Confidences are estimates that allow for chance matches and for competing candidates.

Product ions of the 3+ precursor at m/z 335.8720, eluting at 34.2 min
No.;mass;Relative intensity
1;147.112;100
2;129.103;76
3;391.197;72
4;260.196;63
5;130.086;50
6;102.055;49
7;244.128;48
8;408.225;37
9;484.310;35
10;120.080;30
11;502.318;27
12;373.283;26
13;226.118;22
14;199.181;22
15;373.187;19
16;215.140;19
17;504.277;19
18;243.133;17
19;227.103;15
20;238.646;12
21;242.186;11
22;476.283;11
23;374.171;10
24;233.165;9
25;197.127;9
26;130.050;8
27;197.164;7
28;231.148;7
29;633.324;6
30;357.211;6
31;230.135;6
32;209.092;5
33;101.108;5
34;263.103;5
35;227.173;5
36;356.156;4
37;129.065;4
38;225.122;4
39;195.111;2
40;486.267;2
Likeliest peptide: KDFIEILK
Probability correct: 99%
Alternatives: none in contention
Mods: none
Chemical formula: C48H80N10O13
Theoretical neutral mass: 1004.5906 Da
Precursor error: +3.5 ppm
Share of listed intensity explained: 87%
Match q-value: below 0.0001
Precursor neutral mass: 1004.594 Da
Stretches of unproven order: K1-D2
What each peak is: 101.108 = a1; 102.055 = immonium E; 120.080 = immonium F; 129.103 = y1-H2O; 130.086 = y1-NH3; 147.112 = y1; 199.181 = IL-CO internal; 215.140 = IE-CO internal; 225.122 = IE-H2O internal; 226.118 = b2-H2O; 227.103 = b2-NH3; 227.173 = IL internal; 242.186 = y2-H2O; 243.133 = IE internal; 244.128 = b2; 260.196 = y2; 263.103 = DF internal; 373.187 = b3-H2O; 373.283 = y3; 374.171 = b3-NH3; 391.197 = b3; 476.283 = a4; 484.310 = y4-H2O; 486.267 = b4-H2O; 502.318 = y4; 504.277 = b4; 633.324 = b5

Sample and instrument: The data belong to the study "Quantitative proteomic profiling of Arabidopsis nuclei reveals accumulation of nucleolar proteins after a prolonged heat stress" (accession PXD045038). Organism: Arabidopsis thaliana. Sample conditions: strain: Col-0; material: seedling nuclei; time: 15-day-old seedlings; medium: MS medium with 1% sucrose; extract: nuclear protein extract. The peptides result from digestion with trypsin. Instrument = Q Exactive Plus.